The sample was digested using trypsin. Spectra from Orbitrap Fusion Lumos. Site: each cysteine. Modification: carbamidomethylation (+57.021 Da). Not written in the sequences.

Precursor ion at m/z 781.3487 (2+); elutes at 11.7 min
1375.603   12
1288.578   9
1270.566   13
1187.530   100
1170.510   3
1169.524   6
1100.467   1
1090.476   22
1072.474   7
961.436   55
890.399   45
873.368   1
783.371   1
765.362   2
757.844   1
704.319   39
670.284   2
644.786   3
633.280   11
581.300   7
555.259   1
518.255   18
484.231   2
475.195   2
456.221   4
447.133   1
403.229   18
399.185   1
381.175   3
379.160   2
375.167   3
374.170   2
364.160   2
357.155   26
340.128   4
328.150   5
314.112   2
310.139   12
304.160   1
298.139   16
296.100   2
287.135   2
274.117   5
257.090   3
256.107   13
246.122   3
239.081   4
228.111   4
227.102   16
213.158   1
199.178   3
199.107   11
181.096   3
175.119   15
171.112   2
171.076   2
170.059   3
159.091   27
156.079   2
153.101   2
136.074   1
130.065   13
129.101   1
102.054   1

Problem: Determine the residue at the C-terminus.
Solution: R (arginine).

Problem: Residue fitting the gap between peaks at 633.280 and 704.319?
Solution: The gap is 71.039, which matches alanine (A), residue mass 71.037.

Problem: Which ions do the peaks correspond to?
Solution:
  175.119 y1 +R
  304.160 y2 +E
  403.229 y3 +V
  518.255 y4 +D
  633.280 y5 +D
  704.319 y6 +A
  890.399 y7 +W
  961.436 y8 +A
  1090.476 y9 +E
  1187.530 y10 +P
  1288.578 y11 +T
  644.786 y11^2+
  1375.603 y12 +S
  274.117 b2 +WS
  375.167 b3 +T
  287.135 y2-17
  873.368 y7-17
  1072.474 y9-18
  1169.524 y10-18
  1170.510 y10-17
  1270.566 y11-18
  256.107 b2-18
  357.155 b3-18
  246.122 a2
  171.112 TP-28 internal
  181.096 TP-18 internal
  199.107 TP internal
  227.102 PE internal
  298.139 PEA internal
  310.139 TPE-18 internal
  328.150 TPE internal
  399.185 TPEA internal
  555.259 PEAWA internal
  670.284 PEAWAD internal
  102.054 Imm-E
  159.091 Imm-W

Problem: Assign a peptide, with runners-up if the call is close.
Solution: WSTPEAWADDVER
Confidence: 99%
Other contenders: n/a